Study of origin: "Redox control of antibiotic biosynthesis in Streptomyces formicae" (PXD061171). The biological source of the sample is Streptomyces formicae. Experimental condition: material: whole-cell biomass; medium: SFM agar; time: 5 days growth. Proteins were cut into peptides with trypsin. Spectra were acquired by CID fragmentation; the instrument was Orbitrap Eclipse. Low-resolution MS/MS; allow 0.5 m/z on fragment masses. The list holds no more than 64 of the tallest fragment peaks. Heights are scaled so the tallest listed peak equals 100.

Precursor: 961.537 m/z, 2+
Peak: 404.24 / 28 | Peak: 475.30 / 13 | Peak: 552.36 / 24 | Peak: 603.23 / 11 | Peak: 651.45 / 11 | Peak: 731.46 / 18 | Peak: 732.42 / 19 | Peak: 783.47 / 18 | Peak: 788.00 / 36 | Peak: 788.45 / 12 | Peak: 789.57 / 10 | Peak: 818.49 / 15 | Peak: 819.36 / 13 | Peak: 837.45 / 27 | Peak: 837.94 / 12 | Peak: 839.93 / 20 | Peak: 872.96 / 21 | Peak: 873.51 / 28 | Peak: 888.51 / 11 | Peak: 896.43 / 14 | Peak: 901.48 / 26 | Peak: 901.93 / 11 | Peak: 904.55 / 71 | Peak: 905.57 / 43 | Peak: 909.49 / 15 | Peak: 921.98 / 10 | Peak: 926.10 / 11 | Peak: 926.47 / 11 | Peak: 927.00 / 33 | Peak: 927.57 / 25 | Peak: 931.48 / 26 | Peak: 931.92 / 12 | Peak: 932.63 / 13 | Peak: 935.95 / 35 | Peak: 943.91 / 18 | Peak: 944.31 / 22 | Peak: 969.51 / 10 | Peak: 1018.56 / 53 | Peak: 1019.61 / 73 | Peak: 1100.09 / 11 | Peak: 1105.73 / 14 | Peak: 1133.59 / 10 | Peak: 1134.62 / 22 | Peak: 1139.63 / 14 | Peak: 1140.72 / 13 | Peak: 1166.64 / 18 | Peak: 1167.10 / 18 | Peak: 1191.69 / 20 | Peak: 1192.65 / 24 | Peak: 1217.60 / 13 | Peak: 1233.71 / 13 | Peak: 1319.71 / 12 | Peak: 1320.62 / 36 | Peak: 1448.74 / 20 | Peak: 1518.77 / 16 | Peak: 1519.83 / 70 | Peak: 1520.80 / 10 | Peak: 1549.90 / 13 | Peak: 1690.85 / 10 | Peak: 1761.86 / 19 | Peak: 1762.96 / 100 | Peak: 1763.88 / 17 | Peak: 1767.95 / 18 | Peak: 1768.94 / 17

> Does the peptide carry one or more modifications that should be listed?
Yes, record a TMTpro tag on the N-terminus.

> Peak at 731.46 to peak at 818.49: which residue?
The gap amounts to 87.03; the matching residue is serine (S) at residue mass 87.03.

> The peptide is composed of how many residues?
15 residues.

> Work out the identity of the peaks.
mz,ion
731.46,y6
818.49,y7 +S
931.48,y8 +L
1018.56,y9 +S
1133.59,y10 +D
1319.71,y12 +SV
1518.77,y14 +AQ
404.24,b1 +(tmtpro)-V
475.30,b2 +A
603.23,b3 +Q
904.55,b6 +SVD
1191.69,b9 +SLS
905.57,b6 iso1

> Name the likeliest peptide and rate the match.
{"(tmtpro)-VAQSVDSLSPFLAQR": "99%"}

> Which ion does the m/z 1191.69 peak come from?
The peak at m/z 1191.69 is assigned to b9, which represents the first 9 residues (VAQSVDSLS), charge 1+.

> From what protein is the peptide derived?
Oligopeptide ABC transporter, periplasmic oligopeptide-binding protein OppA (KY5_5861c, A0A291QGP2), residues 68 to 82.

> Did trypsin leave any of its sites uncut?
Zero missed sites.

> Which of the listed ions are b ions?
b1, b2, b3, b6 and b9.